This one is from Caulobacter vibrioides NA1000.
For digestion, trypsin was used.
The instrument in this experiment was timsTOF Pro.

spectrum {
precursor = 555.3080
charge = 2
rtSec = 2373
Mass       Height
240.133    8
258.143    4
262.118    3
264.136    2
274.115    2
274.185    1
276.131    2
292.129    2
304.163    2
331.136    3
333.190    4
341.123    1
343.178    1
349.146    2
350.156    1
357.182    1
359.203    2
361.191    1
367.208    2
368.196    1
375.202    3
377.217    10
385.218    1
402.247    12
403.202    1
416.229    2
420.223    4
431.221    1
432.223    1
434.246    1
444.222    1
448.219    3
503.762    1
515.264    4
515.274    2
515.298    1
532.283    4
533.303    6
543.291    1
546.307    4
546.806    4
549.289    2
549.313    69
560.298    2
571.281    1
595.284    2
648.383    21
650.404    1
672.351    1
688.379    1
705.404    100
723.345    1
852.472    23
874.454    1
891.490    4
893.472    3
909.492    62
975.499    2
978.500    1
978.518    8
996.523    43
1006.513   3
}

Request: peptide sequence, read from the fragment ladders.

Precursor (2+) at m/z 555.3080: neutral mass 1108.601 Da.

y series from the C-terminal end, starting value H2O + H+ (19.018):
y2 274.185: +255.167 = possibly R + V (order not shown)
y3 402.247: +128.062 = Q
y4 549.313: +147.066 = F
y5 648.383: +99.070 = V
y6 705.404: +57.021 = G
y7 852.472: +147.068 = F
y8 909.492: +57.020 = G
y9 996.523: +87.031 = S
Last y -> MH+ (whole peptide): 113.09 = L/I

Combined: LSGFGVFQ[255.167]. These steps give only the mass of each gap. I and L are not distinguished.

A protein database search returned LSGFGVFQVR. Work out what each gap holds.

VR accounts for the 255.167 gap (calc. 255.170).
Its calculated mass is 1108.603 Da, and the precursor gives 1108.601.

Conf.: secure
Identified fragments:
  240.133 b3-H2O
  258.143 b3
  262.118 internal GFG
  274.185 y2
  292.129 internal SGF
  304.163 internal FGV
  375.202 internal VFQ
  385.218 y3-NH3
  402.247 y3
  432.223 internal GVFQ
  444.222 b5-H2O
  532.283 y4-NH3
  543.291 b6-H2O
  546.307 parent-H2O++
  546.806 parent-H2O++ iso1
  549.313 y4
  648.383 y5
  688.379 y6-NH3
  705.404 y6
  852.472 y7
  909.492 y8
  978.518 y9-H2O
  996.523 y9